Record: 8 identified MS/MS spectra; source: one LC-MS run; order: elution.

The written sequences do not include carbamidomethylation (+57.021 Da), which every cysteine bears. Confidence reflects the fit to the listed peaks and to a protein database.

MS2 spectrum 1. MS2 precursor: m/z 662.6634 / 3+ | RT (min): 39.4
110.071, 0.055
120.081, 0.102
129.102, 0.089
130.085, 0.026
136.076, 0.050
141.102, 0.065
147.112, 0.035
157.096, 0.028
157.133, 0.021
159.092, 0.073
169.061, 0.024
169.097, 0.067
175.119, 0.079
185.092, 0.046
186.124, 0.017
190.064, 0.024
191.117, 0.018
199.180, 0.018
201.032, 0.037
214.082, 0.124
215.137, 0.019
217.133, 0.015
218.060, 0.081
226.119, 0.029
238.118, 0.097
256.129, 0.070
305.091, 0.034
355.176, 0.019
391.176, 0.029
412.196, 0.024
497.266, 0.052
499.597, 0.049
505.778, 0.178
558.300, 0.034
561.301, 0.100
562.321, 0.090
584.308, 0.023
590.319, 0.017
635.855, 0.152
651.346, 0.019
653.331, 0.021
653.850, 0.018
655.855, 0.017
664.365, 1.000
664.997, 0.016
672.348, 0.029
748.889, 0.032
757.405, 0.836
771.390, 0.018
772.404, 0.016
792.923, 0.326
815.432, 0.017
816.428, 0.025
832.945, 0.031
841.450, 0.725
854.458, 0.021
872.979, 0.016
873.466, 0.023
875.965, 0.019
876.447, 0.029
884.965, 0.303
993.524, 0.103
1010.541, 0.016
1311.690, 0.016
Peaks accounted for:
| m/z | ion |
|---|---|
| 175.119 | y1 |
| 558.300 | y6 |
| 1010.541 | y10 |
| 505.778 | y10^2+ |
| 562.321 | y11^2+ |
| 635.855 | y12^2+ |
| 664.365 | y13^2+ |
| 757.405 | y14^2+ |
| 792.923 | y15^2+ |
| 841.450 | y16^2+ |
| 561.301 | y16^3+ |
| 884.965 | y17^2+ |
| 218.060 | b2 |
| 305.091 | b3 |
| 993.524 | y10-17 |
| 497.266 | y10-17^2+ |
| 655.855 | y13-17^2+ |
| 748.889 | y14-17^2+ |
| 832.945 | y16-17^2+ |
| 875.965 | y17-18^2+ |
| 876.447 | y17-17^2+ |
| 190.064 | a2 |
| 141.102 | PA-28 internal |
| 157.096 | SP-28 internal |
| 169.097 | PA internal |
| 185.092 | SP internal |
| 226.119 | PQ internal |
| 238.118 | SPA-18 internal |
| 256.129 | SPA internal |
| 355.176 | PAW internal |
| 391.176 | WGF internal |
| 412.196 | PAWG internal |
| 672.348 | PAWGFL internal |
| 120.081 | F immonium |
| 159.092 | W immonium |
Sequence: GCSPAWGFLPQARGPAGTR, very strong
Precursor error: -0.3 ppm

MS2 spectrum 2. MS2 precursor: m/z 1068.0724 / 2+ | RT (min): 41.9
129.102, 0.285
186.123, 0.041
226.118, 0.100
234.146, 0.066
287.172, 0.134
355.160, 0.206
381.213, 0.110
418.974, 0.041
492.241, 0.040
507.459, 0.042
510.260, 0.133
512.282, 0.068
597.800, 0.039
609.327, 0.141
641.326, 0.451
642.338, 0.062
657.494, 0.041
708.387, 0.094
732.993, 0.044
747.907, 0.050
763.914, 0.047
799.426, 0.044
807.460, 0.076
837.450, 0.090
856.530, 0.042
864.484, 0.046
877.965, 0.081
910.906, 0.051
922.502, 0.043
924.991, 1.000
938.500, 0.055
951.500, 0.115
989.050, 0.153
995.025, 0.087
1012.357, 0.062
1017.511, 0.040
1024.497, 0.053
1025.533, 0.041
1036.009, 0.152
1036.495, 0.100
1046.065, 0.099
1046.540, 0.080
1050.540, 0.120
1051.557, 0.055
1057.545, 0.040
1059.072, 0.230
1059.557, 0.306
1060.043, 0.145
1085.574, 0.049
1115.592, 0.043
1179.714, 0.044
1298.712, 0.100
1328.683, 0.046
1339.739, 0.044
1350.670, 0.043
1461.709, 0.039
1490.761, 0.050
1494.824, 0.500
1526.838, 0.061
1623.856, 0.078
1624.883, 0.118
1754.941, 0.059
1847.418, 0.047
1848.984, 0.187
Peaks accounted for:
| m/z | ion |
|---|---|
| 234.146 | y2 |
| 381.213 | y3 |
| 510.260 | y4 |
| 609.327 | y5 |
| 708.387 | y6 |
| 807.460 | y7 |
| 922.502 | y8 |
| 1298.712 | y11 |
| 1494.824 | y13 |
| 747.907 | y13^2+ |
| 1623.856 | y14 |
| 1848.984 | y16 |
| 924.991 | y16^2+ |
| 989.050 | y17^2+ |
| 287.172 | b3 |
| 512.282 | b5 |
| 641.326 | b6 |
| 837.450 | b8 |
| 938.500 | b9 |
| 1085.574 | b10 |
| 1328.683 | b12 |
| 1526.838 | b14 |
| 763.914 | b14^2+ |
| 1754.941 | b16 |
| 877.965 | b16^2+ |
| 951.500 | b17^2+ |
| 995.025 | b18^2+ |
| 129.102 | y1-18 |
| 492.241 | y4-18 |
| 1059.072 | prec-18^2+ |
| 1059.557 | prec-17^2+ |
| 186.123 | GK internal |
| 226.118 | PQ internal |
| 355.160 | PQE internal |
Sequence: TGKPQEPVTFKDVVVEFSK, very strong
Precursor error: -0.4 ppm

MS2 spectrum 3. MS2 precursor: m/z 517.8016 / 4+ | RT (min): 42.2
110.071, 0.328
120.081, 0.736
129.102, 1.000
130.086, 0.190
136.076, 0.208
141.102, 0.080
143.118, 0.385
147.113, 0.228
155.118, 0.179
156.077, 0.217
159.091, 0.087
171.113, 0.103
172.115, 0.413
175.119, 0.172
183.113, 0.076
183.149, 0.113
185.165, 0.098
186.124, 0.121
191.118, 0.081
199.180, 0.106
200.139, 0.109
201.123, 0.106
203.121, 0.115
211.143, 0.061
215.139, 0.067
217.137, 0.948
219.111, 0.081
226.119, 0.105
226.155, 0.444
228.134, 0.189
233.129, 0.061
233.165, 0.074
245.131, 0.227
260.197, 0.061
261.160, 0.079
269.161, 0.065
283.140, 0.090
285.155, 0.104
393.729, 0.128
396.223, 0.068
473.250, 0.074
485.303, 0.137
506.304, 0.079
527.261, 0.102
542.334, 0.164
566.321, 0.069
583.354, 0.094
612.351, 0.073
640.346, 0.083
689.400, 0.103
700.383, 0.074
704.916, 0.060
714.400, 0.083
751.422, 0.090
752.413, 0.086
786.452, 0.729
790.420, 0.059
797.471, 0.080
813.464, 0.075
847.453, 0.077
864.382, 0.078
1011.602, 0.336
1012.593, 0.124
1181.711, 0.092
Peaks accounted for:
| m/z | ion |
|---|---|
| 147.113 | y1 |
| 260.197 | y2 |
| 485.303 | y4 |
| 542.334 | y5 |
| 689.400 | y6 |
| 786.452 | y7 |
| 393.729 | y7^2+ |
| 1011.602 | y9 |
| 506.304 | y9^2+ |
| 1181.711 | y11 |
| 704.916 | y13^2+ |
| 797.471 | y15^2+ |
| 245.131 | b2 |
| 129.102 | y1-18 |
| 130.086 | y1-17 |
| 217.137 | a2 |
| 283.140 | GPQ internal |
| 285.155 | NLG internal |
| 396.223 | GPQI internal |
| 527.261 | PFGPQ internal |
| 640.346 | PFGPQI internal |
| 120.081 | F immonium |
Sequence: MIVMGKNLGIPKPFGPQIK, very strong
Precursor error: +1.7 ppm

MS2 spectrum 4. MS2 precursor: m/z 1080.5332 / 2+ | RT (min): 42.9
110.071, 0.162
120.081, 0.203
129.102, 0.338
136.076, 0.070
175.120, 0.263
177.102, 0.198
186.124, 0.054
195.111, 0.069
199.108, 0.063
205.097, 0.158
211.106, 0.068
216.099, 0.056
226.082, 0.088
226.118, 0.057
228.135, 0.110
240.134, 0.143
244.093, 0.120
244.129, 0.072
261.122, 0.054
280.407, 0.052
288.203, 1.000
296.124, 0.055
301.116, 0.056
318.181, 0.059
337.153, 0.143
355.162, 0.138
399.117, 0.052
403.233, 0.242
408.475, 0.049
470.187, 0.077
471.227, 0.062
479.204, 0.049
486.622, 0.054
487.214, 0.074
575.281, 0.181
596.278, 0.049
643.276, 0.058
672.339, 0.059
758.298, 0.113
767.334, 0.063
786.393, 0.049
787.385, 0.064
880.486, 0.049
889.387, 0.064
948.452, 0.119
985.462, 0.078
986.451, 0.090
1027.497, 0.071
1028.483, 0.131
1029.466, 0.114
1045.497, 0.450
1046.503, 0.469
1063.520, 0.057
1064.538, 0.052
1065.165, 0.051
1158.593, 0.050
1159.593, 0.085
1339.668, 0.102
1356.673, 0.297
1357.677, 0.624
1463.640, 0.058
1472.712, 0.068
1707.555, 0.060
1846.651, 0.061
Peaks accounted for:
| m/z | ion |
|---|---|
| 175.120 | y1 |
| 288.203 | y2 |
| 403.233 | y3 |
| 575.281 | y5 |
| 948.452 | y8 |
| 1045.497 | y9 |
| 1158.593 | y10 |
| 1356.673 | y12 |
| 205.097 | b2 |
| 318.181 | b3 |
| 1027.497 | y9-18 |
| 1028.483 | y9-17 |
| 1339.668 | y12-17 |
| 672.339 | b6-17 |
| 786.393 | b7-18 |
| 985.462 | b9-17 |
| 177.102 | a2 |
| 199.108 | PT internal |
| 216.099 | NE-28 internal |
| 226.082 | NE-18 internal |
| 228.135 | IN internal |
| 244.093 | NE internal |
| 244.129 | KD internal |
| 471.227 | PPFE internal |
| 487.214 | NEKD internal |
| 643.276 | PPFEGD internal |
| 120.081 | F immonium |
| 1046.503 | y9 M+1 |
Sequence: GFINEKDPTLPPFEGDDLR, very strong
Precursor error: -0.8 ppm

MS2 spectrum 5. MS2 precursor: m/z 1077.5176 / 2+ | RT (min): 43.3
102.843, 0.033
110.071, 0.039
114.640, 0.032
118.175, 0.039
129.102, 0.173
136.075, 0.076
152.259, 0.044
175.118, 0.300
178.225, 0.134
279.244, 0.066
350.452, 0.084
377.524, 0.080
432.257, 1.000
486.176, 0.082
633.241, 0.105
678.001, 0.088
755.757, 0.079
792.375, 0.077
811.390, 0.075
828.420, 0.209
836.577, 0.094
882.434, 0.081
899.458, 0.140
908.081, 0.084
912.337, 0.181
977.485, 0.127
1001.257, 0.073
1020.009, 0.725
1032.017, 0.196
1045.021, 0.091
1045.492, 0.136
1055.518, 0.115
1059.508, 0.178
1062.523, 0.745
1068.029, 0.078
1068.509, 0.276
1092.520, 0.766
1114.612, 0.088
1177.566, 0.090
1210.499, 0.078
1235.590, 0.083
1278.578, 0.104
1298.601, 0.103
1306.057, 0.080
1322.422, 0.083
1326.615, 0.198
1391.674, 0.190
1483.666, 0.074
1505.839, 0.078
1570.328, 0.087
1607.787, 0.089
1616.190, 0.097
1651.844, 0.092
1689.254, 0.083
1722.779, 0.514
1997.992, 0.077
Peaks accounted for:
| m/z | ion |
|---|---|
| 175.118 | y1 |
| 432.257 | y4 |
| 828.420 | y8 |
| 899.458 | y9 |
| 1062.523 | y10 |
| 1177.566 | y11 |
| 1278.578 | y12 |
| 1391.674 | y13 |
| 1651.844 | y15 |
| 1020.009 | y18^2+ |
| 977.485 | b8 |
| 1092.520 | b9 |
| 1326.615 | b11 |
| 1722.779 | b15 |
| 811.390 | y8-17 |
| 882.434 | y9-17 |
| 1045.492 | y10-17 |
| 486.176 | b4-17 |
| 633.241 | b5-17 |
| 1068.509 | prec-18^2+ |
| 136.075 | Y immonium |
Sequence: DRACFLLTDYAPSPDGSIR, very strong
Precursor error: -0.2 ppm

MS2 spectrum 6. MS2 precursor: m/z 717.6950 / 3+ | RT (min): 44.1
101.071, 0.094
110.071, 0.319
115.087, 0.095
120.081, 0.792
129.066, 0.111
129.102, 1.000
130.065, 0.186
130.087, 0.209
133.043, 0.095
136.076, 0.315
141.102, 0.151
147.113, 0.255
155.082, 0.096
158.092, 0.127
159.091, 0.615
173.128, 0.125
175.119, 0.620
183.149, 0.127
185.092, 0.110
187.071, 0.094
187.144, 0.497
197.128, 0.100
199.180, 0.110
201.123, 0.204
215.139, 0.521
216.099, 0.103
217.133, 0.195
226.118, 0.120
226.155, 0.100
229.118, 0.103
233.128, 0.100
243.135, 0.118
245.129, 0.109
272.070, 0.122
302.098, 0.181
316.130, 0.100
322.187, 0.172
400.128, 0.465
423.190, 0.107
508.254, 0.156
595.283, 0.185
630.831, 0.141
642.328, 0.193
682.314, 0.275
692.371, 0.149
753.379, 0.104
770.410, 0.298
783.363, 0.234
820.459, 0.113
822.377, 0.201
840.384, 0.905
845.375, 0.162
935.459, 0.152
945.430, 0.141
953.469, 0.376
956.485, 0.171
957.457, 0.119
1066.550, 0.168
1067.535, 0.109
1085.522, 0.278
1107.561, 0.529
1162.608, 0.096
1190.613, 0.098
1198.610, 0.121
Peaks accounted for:
| m/z | ion |
|---|---|
| 175.119 | y1 |
| 322.187 | y2 |
| 226.118 | y3^2+ |
| 508.254 | y4 |
| 595.283 | y5 |
| 682.314 | y6 |
| 783.363 | y7 |
| 840.384 | y8 |
| 953.469 | y9 |
| 1066.550 | y10 |
| 226.155 | b2 |
| 770.410 | b7 |
| 956.485 | b8 |
| 1085.522 | b9 |
| 1198.610 | b10 |
| 158.092 | y1-17 |
| 822.377 | y8-18 |
| 935.459 | y9-18 |
| 753.379 | b7-17 |
| 173.128 | SL-28 internal |
| 185.092 | PS internal |
| 187.071 | GE internal |
| 201.123 | SL internal |
| 215.139 | LE-28 internal |
| 243.135 | LE internal |
| 316.130 | WE internal |
| 101.071 | Q immonium |
| 120.081 | F immonium |
| 159.091 | W immonium |
Sequence: KPSSLEQWEILGTSSGEFR, very strong
Precursor error: -0.6 ppm

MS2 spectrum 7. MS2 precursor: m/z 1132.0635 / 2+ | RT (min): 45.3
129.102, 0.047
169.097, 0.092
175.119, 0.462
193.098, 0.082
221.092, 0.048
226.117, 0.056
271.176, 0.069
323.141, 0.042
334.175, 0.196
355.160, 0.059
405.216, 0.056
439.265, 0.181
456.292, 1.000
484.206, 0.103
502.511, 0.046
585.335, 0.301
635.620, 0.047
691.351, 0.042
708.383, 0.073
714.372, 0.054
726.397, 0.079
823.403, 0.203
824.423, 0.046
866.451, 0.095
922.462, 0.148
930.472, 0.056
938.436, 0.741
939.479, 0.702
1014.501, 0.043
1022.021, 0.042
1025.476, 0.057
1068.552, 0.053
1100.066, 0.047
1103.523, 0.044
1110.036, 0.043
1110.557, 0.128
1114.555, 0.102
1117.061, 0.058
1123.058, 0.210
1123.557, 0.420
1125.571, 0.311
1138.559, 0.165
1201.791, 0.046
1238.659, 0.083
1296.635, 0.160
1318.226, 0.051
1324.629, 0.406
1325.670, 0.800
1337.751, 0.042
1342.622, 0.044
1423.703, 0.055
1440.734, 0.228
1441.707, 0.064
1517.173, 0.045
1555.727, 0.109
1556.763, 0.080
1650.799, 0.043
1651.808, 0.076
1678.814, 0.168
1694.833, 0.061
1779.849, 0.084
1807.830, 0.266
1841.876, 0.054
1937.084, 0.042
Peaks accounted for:
| m/z | ion |
|---|---|
| 175.119 | y1 |
| 456.292 | y4 |
| 585.335 | y5 |
| 714.372 | y6 |
| 939.479 | y8 |
| 1125.571 | y9 |
| 1238.659 | y10 |
| 1325.670 | y11 |
| 1440.734 | y12 |
| 1555.727 | y13 |
| 1022.021 | y17^2+ |
| 221.092 | b2 |
| 334.175 | b3 |
| 405.216 | b4 |
| 708.383 | b6 |
| 823.403 | b7 |
| 938.436 | b8 |
| 1025.476 | b9 |
| 1138.559 | b10 |
| 1324.629 | b11 |
| 1678.814 | b14 |
| 1807.830 | b15 |
| 271.176 | y2-17 |
| 439.265 | y4-17 |
| 824.423 | y7-18 |
| 922.462 | y8-17 |
| 1423.703 | y12-17 |
| 1694.833 | y14-17 |
| 1841.876 | y15-17 |
| 691.351 | b6-17 |
| 193.098 | a2 |
| 1110.557 | a10 |
| 1296.635 | a11 |
| 1650.799 | a14 |
| 1123.058 | prec-18^2+ |
| 1123.557 | prec-17^2+ |
| 169.097 | PA internal |
| 226.117 | PQ internal |
| 355.160 | PQE internal |
| 484.206 | PQEE internal |
| 1651.808 | a14 M+1 |
Sequence: GYLAFRDDSIWPQEEPAIR, very strong
Precursor error: +2.4 ppm

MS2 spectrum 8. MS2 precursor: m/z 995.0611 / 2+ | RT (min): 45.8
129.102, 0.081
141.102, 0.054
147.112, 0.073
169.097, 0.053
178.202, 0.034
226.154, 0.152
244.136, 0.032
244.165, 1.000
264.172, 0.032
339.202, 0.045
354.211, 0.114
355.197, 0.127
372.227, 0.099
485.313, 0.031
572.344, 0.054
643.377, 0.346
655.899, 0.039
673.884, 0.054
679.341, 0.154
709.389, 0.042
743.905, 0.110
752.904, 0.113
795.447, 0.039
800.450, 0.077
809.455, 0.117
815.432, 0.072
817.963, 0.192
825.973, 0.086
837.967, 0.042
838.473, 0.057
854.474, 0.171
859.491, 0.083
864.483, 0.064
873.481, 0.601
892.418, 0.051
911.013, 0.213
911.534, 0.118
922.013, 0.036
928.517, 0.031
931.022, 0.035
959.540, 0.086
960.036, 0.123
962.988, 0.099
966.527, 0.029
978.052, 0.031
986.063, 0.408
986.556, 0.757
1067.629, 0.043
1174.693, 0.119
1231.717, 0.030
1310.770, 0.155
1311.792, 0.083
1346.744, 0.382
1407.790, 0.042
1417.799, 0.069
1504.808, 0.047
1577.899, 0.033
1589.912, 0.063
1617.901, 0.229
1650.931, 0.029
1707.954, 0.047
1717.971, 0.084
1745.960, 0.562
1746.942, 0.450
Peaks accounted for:
| m/z | ion |
|---|---|
| 147.112 | y1 |
| 244.165 | y2 |
| 372.227 | y3 |
| 485.313 | y4 |
| 572.344 | y5 |
| 643.377 | y6 |
| 815.432 | y8 |
| 928.517 | y9 |
| 1310.770 | y12 |
| 655.899 | y12^2+ |
| 1650.931 | y15 |
| 825.973 | y15^2+ |
| 1707.954 | y16 |
| 854.474 | y16^2+ |
| 911.013 | y17^2+ |
| 959.540 | y18^2+ |
| 169.097 | b2 |
| 339.202 | b4 |
| 679.341 | b7 |
| 1174.693 | b11 |
| 1231.717 | b12 |
| 1346.744 | b13 |
| 673.884 | b13^2+ |
| 1417.799 | b14 |
| 709.389 | b14^2+ |
| 1504.808 | b15 |
| 752.904 | b15^2+ |
| 1617.901 | b16 |
| 809.455 | b16^2+ |
| 1745.960 | b17 |
| 873.481 | b17^2+ |
| 922.013 | b18^2+ |
| 129.102 | y1-18 |
| 226.154 | y2-18 |
| 354.211 | y3-18 |
| 355.197 | y3-17 |
| 1407.790 | y13-18 |
| 264.172 | b3-18 |
| 743.905 | b15-18^2+ |
| 800.450 | b16-18^2+ |
| 864.483 | b17-18^2+ |
| 141.102 | a2 |
| 1589.912 | a16 |
| 1717.971 | a17 |
| 986.063 | prec-18^2+ |
| 986.556 | prec-17^2+ |
| 960.036 | y18^2+ M+1 |
Sequence: APLGPQDLRLLGDASLQPK, very strong
Precursor error: +1.1 ppm

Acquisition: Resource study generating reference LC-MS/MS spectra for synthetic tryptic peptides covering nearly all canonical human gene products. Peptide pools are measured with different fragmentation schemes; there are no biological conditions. Sample details: run type: standard. The spectra were recorded with HCD fragmentation. Source: synthetic peptides.